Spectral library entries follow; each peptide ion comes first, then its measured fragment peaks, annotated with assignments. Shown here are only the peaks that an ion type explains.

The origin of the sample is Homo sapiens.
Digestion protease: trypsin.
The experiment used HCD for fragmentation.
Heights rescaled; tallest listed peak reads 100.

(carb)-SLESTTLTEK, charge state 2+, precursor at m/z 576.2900
129.102 14 y1-H2O
130.086 9 y1-NH3
131.046 4 b1
147.113 18 y1
187.144 4 internal TL-CO
199.071 7 internal ES-H2O
215.138 15 internal TL
217.082 25 internal ES
226.118 36 b2-H2O
243.134 14 internal LE
244.129 11 b2
258.145 5 y2-H2O
330.165 8 internal LES
355.158 3 b3-H2O
373.169 3 b3
377.203 24 y3
490.286 12 y4
591.334 20 y5
692.382 22 y6
761.400 4 y7-H2O
779.414 81 y7
890.440 21 y8-H2O
891.448 21 y8-H2O isotope
908.459 100 y8
1021.538 4 y9
How sure: almost certain, 99%

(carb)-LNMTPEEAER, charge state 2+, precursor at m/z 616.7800
129.102 22 a1
157.097 15 b1
175.119 13 y1
271.140 34 b2
347.137 3 internal NMT
356.145 4 internal PEE
365.670 10 y6^2
375.192 3 y3
402.180 8 b3
504.234 7 y4
730.335 100 y6
831.380 39 y7
962.424 18 y8
1076.461 14 y9
How sure: almost certain, 99%

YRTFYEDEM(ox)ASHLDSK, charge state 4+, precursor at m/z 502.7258
102.055 34 imm. E
110.071 10 imm. H
120.081 35 imm. F
129.102 51 y1-H2O
130.086 22 y1-NH3
136.076 100 imm. Y
147.113 51 y1
216.134 7 y2-H2O
234.145 39 y2
421.216 9 b3
508.238 8 y9-H2O^2
540.293 15 a4
568.283 61 b4
574.745 8 y10^2
630.262 8 y11-H2O^2
686.344 10 y6
731.351 20 b5
757.380 12 y7
How sure: almost certain, 99%

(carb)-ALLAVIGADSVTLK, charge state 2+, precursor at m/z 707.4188
129.102 2 y1-H2O
130.086 1 y1-NH3
147.113 3 y1
185.129 3 internal LA
200.139 3 a2
201.124 2 internal VT
228.134 58 b2
242.148 1 internal IGA
260.195 2 y2
284.197 3 internal LAV
298.211 4 internal LLA
313.222 7 a3
341.218 76 b3
357.175 2 internal IGAD
361.242 17 y3
412.255 100 b4
460.312 6 y4
511.323 33 b5
547.345 13 y5
624.408 3 b6
662.368 8 y6
733.410 13 y7
790.428 80 y8
903.513 56 y9
1002.584 35 y10
1073.617 31 y11
How sure: almost certain, 99%

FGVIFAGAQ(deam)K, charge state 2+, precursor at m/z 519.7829
120.081 73 imm. F
129.066 2 internal AG
129.102 7 y1-H2O
130.086 3 y1-NH3
147.113 6 y1
177.102 13 a2
185.165 13 internal VI-CO
191.117 1 internal FA-CO
200.103 3 internal AGA
201.086 1 internal AQ(deam)
205.097 57 b2
213.160 5 internal VI
219.112 2 internal FA
233.165 4 internal IF-CO
258.108 2 internal GAQ(deam)
258.144 10 y2-H2O
261.159 5 internal IF
270.181 4 internal GVI
276.132 4 internal FAG
276.156 7 y2
304.165 39 b3
329.145 5 internal AGAQ(deam)
347.168 4 internal FAGA
347.194 4 y3
368.201 1 y7^2
389.257 6 a4
404.213 24 y4
417.250 3 b4
475.250 38 y5
622.319 100 y6
735.403 87 y7
834.470 19 y8
891.492 42 y9
How sure: almost certain, 99%